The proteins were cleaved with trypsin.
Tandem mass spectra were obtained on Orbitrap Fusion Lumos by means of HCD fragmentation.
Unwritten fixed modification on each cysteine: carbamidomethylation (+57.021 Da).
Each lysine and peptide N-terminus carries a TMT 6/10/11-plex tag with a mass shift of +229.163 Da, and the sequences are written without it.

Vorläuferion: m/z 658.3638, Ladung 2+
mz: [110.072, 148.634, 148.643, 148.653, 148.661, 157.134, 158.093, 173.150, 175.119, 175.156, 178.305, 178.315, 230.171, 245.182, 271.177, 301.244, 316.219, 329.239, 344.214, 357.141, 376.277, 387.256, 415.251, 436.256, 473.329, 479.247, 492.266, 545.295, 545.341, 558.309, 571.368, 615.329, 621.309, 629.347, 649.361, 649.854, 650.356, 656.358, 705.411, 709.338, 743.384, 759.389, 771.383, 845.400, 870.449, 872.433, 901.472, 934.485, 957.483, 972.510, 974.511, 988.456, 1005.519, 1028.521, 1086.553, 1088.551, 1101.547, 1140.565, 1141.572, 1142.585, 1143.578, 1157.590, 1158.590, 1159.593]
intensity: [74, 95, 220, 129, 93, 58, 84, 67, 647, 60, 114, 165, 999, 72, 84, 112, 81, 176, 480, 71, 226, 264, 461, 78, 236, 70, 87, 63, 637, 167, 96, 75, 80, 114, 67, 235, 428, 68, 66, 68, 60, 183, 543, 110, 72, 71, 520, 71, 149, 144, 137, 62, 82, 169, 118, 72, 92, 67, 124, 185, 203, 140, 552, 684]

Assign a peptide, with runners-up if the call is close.
NAPGSDVSAIR
Assignment confidence: 0.99

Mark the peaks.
{"158.093": "y1-NH3", "175.119": "y1", "230.171": "intact tag", "271.177": "y2-NH3", "316.219": "a1", "344.214": "b1", "357.141": "int. PGSD", "387.256": "a2", "415.251": "b2", "545.341": "y5", "649.361": "p-H2O++", "649.854": "p-NH3++", "656.358": "b5", "771.383": "b6", "870.449": "b7", "901.472": "y9", "957.483": "b8", "972.510": "y10", "1028.521": "b9"}
Apparently also in the isolation window: QQEQEATGVATNNK [z=3] - y1 376.277, b3 615.329, y4 705.411, b4 743.384, b5 872.433